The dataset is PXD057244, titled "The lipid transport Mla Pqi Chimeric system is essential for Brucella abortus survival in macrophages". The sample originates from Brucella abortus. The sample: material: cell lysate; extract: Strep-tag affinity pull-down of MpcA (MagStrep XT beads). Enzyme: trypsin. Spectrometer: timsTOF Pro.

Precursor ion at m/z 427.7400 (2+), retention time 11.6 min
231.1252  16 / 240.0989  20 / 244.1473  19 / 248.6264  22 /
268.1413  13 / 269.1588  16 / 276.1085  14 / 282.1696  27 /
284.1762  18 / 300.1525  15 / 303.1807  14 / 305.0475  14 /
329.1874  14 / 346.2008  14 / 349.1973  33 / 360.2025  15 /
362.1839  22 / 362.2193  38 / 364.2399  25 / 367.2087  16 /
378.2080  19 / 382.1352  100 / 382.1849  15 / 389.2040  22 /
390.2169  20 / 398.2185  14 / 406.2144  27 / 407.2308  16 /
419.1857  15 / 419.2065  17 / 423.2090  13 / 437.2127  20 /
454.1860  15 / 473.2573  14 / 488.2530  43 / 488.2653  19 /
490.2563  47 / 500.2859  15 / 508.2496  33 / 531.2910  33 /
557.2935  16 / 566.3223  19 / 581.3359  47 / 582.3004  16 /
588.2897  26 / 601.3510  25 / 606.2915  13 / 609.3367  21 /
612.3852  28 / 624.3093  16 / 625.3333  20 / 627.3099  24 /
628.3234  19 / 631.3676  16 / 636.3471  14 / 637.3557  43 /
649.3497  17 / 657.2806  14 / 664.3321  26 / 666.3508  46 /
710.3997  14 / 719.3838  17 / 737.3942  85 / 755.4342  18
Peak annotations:
248.6264,b4++
349.1973,b3-H2O+
360.2025,b7-H2O++
367.2087,b3+
488.2653,y5+
609.3367,b5+
625.3333,y6+
666.3508,b6+
719.3838,b7-H2O+
737.3942,b7+
Best match: TKHELGAV (very high, 99%)
PTMs: none | Formula: C37H63N11O12 | Calculated mass: 853.4658 Da | Intensity explained: 20% | Bonds covered: 6 of 7 | Taxon: Brucella abortus | Measured neutral mass: 853.465 Da